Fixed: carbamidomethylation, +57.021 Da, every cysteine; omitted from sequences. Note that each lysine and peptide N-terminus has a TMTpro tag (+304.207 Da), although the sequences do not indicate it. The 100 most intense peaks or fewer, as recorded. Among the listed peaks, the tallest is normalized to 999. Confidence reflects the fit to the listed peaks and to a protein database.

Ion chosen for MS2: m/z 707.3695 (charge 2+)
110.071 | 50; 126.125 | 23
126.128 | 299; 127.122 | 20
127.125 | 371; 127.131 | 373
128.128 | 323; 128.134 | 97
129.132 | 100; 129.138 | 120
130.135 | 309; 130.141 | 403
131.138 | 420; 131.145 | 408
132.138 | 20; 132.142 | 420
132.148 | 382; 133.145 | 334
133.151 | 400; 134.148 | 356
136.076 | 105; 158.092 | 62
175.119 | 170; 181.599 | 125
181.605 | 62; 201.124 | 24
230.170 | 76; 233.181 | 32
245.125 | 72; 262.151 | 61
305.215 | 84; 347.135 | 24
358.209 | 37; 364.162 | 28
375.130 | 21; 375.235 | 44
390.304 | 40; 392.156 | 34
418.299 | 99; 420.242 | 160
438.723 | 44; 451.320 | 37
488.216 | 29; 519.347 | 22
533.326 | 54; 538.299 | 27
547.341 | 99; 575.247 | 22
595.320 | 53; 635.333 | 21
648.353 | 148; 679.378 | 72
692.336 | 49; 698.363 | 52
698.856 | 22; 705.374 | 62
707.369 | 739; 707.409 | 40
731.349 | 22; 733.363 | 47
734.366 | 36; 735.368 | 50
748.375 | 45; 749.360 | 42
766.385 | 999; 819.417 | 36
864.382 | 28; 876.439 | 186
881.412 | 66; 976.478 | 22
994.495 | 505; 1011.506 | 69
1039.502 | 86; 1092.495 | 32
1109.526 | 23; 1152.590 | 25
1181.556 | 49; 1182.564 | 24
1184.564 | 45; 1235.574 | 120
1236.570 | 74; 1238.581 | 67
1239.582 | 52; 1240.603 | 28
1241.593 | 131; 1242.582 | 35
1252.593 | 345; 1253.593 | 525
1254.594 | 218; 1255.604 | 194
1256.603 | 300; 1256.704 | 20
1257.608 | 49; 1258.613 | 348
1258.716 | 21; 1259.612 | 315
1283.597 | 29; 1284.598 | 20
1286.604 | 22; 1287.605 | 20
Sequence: DLDGNGYISR 99%
Formula: C54[13C]7H97N15[15N]2O21
Calculated mass: 1412.7220 Da
Backbone bonds with an ion: 9 of 9
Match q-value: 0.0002
Peptide ends: one end was not made by the enzyme
Order not fixed by the main ion series: none
Annotated peaks: tag reporter at 126.125, tag reporter at 126.128, tag reporter at 127.122, tag reporter at 127.125, tag reporter at 127.131, tag reporter at 128.128, tag reporter at 128.134, tag reporter at 129.132, tag reporter at 129.138, tag reporter at 130.135, tag reporter at 130.141, tag reporter at 131.138, tag reporter at 131.145, tag reporter at 132.138, tag reporter at 132.142, tag reporter at 132.148, tag reporter at 133.145, tag reporter at 133.151, tag reporter at 134.148, imm. Y at 136.076, y(1)-17 at 158.092, y(1) at 175.119, internal-IS at 201.124, y(2)-17 at 245.125, y(2) at 262.151, cleaved tag at 305.215, y(3)-17 at 358.209, y(3) at 375.235, internal-GNGY at 392.156, b(1) at 420.242, b(2) at 533.326, y(4) at 538.299, y(5) at 595.320, b(3) at 648.353, y(6)-17 at 692.336, p-18^2 at 698.363, b(4) at 705.374, p^2 at 707.369, y(7)-18 at 748.375, y(7)-17 at 749.360, y(7) at 766.385, b(5) at 819.417, y(8)-17 at 864.382, b(6) at 876.439, y(8) at 881.412, y(9)-18 at 976.478, y(9) at 994.495, a(7) at 1011.506, b(7) at 1039.502, b(8) at 1152.590

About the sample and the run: Material from Mus musculus was analysed. The sample: multiplex: pooled TMTpro-16plex channels of mixed experimental conditions. Digestion enzyme: trypsin. Spectra were acquired by HCD fragmentation; the instrument was Orbitrap Eclipse.